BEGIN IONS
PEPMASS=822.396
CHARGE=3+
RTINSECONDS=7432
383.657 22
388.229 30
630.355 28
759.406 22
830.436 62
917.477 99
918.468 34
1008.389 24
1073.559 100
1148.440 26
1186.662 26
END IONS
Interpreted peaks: y3 = 388.229, y5 = 630.355, y6 = 759.406, y7 = 830.436, y8 = 917.477, y10 = 1073.559, y11 = 1186.662, b9 = 1008.389, b11-H2O = 1148.440
Putative peptide: YDGEDLDEAASLLGVSAEELVNR, 90%
Modified residues: none
Intensity explained: 88%
Bonds covered: 8 of 22
Order not shown by the fragments: Y1-A9, A10-L12, G14-V15, E19-L20, V21-R23

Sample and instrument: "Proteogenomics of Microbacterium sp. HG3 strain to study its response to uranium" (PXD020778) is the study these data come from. Sample organism: Microbacterium sp. Recorded for this sample: strain: HG3. Proteolytic enzyme: trypsin. MS used: Q Exactive HF.